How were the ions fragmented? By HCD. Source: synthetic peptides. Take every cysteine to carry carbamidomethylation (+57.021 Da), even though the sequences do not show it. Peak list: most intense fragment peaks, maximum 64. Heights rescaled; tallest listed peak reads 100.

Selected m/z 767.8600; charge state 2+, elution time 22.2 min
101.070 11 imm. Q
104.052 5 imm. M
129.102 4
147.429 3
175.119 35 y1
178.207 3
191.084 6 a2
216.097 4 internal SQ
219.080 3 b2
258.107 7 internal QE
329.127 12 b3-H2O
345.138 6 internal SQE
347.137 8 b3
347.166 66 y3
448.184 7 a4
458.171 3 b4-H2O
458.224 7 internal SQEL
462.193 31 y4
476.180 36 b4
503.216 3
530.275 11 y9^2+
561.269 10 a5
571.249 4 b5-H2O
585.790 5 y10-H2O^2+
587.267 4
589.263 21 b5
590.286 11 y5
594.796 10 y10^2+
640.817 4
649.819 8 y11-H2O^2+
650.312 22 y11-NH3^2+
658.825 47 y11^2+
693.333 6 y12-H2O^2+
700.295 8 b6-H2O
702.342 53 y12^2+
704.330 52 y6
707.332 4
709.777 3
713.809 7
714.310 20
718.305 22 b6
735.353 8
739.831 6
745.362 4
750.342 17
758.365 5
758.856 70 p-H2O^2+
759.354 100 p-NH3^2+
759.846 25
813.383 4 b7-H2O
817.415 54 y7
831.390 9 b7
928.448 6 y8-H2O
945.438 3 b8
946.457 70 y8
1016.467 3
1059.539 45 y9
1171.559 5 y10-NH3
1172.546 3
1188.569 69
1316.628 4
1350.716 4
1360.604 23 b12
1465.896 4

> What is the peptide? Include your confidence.
MSQELEINKDGDR
How sure: firm, 99%